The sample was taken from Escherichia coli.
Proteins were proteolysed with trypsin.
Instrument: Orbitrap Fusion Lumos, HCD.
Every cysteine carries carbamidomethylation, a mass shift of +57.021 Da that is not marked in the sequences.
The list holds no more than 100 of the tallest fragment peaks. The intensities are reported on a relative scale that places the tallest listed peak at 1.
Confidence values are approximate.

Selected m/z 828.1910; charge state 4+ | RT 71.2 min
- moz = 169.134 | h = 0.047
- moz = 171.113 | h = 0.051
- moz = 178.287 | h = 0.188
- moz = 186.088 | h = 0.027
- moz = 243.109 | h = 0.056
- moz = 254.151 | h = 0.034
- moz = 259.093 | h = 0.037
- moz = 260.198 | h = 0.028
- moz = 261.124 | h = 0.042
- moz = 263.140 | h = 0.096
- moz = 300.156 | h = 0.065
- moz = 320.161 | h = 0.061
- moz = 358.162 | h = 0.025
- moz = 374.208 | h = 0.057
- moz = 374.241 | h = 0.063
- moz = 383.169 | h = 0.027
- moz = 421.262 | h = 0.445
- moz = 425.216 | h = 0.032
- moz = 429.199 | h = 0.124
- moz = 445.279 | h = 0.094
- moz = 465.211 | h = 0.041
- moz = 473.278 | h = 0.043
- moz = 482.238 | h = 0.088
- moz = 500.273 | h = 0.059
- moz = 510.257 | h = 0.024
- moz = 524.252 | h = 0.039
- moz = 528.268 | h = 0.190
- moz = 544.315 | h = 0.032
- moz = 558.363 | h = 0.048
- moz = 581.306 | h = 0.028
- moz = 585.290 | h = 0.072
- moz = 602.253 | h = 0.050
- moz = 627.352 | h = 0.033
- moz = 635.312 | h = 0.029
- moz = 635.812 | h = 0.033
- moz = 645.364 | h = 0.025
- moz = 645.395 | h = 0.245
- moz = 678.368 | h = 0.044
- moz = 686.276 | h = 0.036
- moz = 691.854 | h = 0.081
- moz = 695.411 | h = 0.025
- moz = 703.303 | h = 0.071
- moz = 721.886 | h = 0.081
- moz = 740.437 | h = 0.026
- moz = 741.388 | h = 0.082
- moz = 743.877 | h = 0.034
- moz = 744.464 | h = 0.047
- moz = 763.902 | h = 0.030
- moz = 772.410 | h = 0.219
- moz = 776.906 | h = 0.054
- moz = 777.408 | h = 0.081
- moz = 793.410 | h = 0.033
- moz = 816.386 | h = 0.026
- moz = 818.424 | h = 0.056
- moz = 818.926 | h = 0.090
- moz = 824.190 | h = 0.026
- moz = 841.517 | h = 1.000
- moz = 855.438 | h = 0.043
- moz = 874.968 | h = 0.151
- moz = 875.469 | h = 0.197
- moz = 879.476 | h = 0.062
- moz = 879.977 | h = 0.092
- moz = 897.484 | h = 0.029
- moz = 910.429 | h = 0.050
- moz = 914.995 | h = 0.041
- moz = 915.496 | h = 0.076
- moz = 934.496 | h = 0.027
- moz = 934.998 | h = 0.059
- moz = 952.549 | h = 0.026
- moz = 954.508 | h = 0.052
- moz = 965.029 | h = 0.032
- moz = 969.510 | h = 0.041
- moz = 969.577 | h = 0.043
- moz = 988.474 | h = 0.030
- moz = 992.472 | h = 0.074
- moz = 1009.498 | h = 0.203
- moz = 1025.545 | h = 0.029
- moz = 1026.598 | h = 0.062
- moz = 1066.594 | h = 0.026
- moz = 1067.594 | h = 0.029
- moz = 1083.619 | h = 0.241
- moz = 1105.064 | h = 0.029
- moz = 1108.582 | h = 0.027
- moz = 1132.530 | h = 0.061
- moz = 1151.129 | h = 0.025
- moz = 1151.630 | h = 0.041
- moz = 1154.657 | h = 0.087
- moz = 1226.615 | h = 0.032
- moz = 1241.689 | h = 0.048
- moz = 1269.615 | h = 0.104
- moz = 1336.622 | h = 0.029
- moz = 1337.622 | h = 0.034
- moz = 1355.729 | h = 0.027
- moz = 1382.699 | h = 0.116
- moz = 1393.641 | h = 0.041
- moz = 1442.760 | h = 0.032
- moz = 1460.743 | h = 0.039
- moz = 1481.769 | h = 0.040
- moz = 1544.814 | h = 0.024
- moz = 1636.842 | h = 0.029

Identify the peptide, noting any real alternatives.
GIEEVGPNNVPYIVATITSNSAGGQPVSLANLK [99%]

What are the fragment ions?
y_2	260.198
y_3	374.241
y_4	445.279
y_5	558.363
y_6	645.395
y_7	744.464
y_8	841.517
y_8²⁺	421.262
y_9	969.577
y_10	1026.598
y_11	1083.619
y_12	1154.657
y_13	1241.689
y_14	1355.729
y_14²⁺	678.368
y_15	1442.760
y_15²⁺	721.886
y_16²⁺	772.410
y_18²⁺	879.476
y_19²⁺	914.995
y_23²⁺	1151.129
b_2	171.113
b_3	300.156
b_4	429.199
b_5	528.268
b_6	585.290
b_9	910.429
b_10	1009.498
b_12	1269.615
b_13	1382.699
b_14	1481.769
y_9-NH3	952.549
y_11-NH3	1066.594
y_16-NH3²⁺	763.902
b_5-H2O	510.257
b_10-NH3	992.472
a_5	500.273
int(GQ)	186.088
int(GGQ)	243.109
int(VGP)	254.151
int(EE)	259.093
int(PY)	261.124
int(EEV)	358.162
int(PYI)	374.208
int(GPNN)	383.169
int(PNNV)	425.216
int(VPYI)	473.278
int(PYIVA)	544.315
int(PYIVAT)	645.364
y_18²⁺ isotope	879.977
y_19²⁺ isotope	915.496
y_11-NH3 isotope	1067.594
y_23²⁺ isotope	1151.630

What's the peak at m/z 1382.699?
That peak, m/z 1382.699, is b_13: the first 13 residues (GIEEVGPNNVPYI), charge 1+.

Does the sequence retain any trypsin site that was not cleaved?
None were missed.